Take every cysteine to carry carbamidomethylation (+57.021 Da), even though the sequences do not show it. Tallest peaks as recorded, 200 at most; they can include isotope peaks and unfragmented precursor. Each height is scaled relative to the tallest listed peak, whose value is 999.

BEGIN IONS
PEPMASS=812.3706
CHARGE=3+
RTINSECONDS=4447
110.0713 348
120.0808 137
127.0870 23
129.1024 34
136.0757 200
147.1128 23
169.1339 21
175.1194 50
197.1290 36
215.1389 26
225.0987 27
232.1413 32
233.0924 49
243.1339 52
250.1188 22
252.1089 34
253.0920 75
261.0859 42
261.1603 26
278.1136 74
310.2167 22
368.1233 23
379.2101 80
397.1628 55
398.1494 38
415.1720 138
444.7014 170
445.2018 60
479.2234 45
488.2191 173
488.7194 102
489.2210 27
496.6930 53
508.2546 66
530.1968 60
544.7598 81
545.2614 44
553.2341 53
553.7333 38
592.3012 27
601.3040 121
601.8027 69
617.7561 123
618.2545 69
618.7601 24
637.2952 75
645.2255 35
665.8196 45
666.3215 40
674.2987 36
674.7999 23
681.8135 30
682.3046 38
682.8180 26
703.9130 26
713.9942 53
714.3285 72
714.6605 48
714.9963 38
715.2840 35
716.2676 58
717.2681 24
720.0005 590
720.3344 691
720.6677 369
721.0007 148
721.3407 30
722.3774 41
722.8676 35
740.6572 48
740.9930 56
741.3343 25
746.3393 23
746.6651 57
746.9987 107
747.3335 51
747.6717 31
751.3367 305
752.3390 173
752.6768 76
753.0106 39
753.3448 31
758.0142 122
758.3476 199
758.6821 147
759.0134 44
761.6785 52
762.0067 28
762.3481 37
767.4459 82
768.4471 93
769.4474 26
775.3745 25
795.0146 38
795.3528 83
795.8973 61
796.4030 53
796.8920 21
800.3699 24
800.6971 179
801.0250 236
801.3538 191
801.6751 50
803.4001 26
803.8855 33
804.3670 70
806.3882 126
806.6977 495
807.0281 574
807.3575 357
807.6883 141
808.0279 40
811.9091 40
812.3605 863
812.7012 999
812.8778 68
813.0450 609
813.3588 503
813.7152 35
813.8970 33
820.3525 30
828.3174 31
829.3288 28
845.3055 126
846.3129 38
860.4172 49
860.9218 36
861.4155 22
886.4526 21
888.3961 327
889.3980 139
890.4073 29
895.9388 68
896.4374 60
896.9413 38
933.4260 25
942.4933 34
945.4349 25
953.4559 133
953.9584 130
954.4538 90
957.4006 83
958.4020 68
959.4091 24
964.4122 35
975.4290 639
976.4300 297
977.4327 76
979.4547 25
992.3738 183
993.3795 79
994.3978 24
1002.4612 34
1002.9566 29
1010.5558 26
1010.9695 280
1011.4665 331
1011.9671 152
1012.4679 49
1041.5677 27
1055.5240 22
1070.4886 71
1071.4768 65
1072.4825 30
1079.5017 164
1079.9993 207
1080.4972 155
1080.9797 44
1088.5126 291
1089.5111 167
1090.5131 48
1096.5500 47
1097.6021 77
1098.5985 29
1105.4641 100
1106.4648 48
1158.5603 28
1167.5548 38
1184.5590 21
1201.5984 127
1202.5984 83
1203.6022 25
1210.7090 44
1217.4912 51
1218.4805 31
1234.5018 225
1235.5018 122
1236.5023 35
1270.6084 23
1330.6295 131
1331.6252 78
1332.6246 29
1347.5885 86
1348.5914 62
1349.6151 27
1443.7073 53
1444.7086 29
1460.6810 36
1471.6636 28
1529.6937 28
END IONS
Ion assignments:
| m/z | ion |
|---|---|
| 110.0713 | immonium H |
| 120.0808 | immonium F |
| 136.0757 | immonium Y |
| 175.1194 | y1 |
| 215.1389 | int LE-CO |
| 225.0987 | int SH |
| 232.1413 | y2 |
| 243.1339 | int LE |
| 250.1188 | a2 |
| 252.1089 | int NH |
| 253.0920 | int HD |
| 261.0859 | b2-NH3 |
| 261.1603 | int FL |
| 278.1136 | b2 |
| 368.1233 | int HDD |
| 379.2101 | y3 |
| 397.1628 | b3-H2O |
| 398.1494 | b3-NH3 |
| 415.1720 | b3 |
| 444.7014 | y7^2 |
| 445.2018 | y7^2+i |
| 488.2191 | y8^2 |
| 488.7194 | y8^2+i |
| 489.2210 | y8^2+2i |
| 496.6930 | b8^2 |
| 508.2546 | y4 |
| 530.1968 | b4 |
| 544.7598 | y9^2 |
| 545.2614 | y9^2+i |
| 553.2341 | b9^2 |
| 553.7333 | b9^2+i |
| 592.3012 | y10-H2O^2 |
| 601.3040 | y10^2 |
| 601.8027 | y10^2+i |
| 617.7561 | b10^2 |
| 618.2545 | b10^2+i |
| 618.7601 | b10^2+2i |
| 637.2952 | y5 |
| 645.2255 | b5 |
| 665.8196 | y11^2 |
| 666.3215 | y11^2+i |
| 674.2987 | b11^2 |
| 674.7999 | b11^2+i |
| 716.2676 | b6 |
| 717.2681 | b6+i |
| 720.0005 | y18^3 |
| 720.3344 | y18^3+i |
| 720.6677 | y18^3+2i |
| 721.0007 | y18^3+3i |
| 751.3367 | y6 |
| 752.3390 | y6+i |
| 753.3448 | y6+2i |
| 758.0142 | y19^3 |
| 758.3476 | y19^3+i |
| 758.6821 | y19^3+2i |
| 759.0134 | y19^3+3i |
| 795.8973 | y13^2 |
| 796.4030 | y13^2+i |
| 806.6977 | parent-NH3^3 |
| 807.0281 | parent-NH3^3+i |
| 807.3575 | parent-NH3^3+2i |
| 807.6883 | parent-NH3^3+3i |
| 845.3055 | b7 |
| 846.3129 | b7+i |
| 860.4172 | y14^2 |
| 860.9218 | y14^2+i |
| 888.3961 | y7 |
| 889.3980 | y7+i |
| 890.4073 | y7+2i |
| 895.9388 | y15^2 |
| 896.4374 | y15^2+i |
| 896.9413 | y15^2+2i |
| 953.4559 | y16^2 |
| 953.9584 | y16^2+i |
| 954.4538 | y16^2+2i |
| 975.4290 | y8 |
| 976.4300 | y8+i |
| 977.4327 | y8+2i |
| 992.3738 | b8 |
| 993.3795 | b8+i |
| 1002.4612 | y17-NH3^2 |
| 1002.9566 | y17-NH3^2+i |
| 1010.9695 | y17^2 |
| 1011.4665 | y17^2+i |
| 1011.9671 | y17^2+2i |
| 1012.4679 | y17^2+3i |
| 1070.4886 | y9-H2O |
| 1071.4768 | y9-NH3 |
| 1072.4825 | y9-NH3+i |
| 1079.5017 | y18^2 |
| 1079.9993 | y18^2+i |
| 1080.4972 | y18^2+2i |
| 1088.5126 | y9 |
| 1089.5111 | y9+i |
| 1090.5131 | y9+2i |
| 1105.4641 | b9 |
| 1106.4648 | b9+i |
| 1184.5590 | y10-NH3 |
| 1201.5984 | y10 |
| 1202.5984 | y10+i |
| 1203.6022 | y10+2i |
| 1217.4912 | b10-NH3 |
| 1234.5018 | b10 |
| 1235.5018 | b10+i |
| 1236.5023 | b10+2i |
| 1330.6295 | y11 |
| 1331.6252 | y11+i |
| 1332.6246 | y11+2i |
| 1347.5885 | b11 |
| 1348.5914 | b11+i |
| 1443.7073 | y12 |
| 1444.7086 | y12+i |
| 1460.6810 | b12 |
| 1529.6937 | b13-H2O |
Putative peptide: YNHDDAEFLELLSHNEEFGR (secure, 99%)
Elemental formula: C107H151N29O37; Precursor mass error: +3.0 ppm; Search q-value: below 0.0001; Source protein: Cytochrome P450 1B1 (Cyp1b1, Q64429); Protein positions: 214-233; Protein's organism: Mus musculus; Measured neutral mass: 2434.090 Da; Residues whose order the peaks leave open: none

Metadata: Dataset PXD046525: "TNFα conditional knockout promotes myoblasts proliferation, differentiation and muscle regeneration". Sample: Mus musculus. Experimental condition: material: primary myoblasts; genotype: floxed control (Tnf flox); time: 2 days differentiation; extract: cytoplasmic protein fraction. The peptides result from digestion with trypsin. Spectra from Orbitrap Exploris 480, fragmentation method HCD.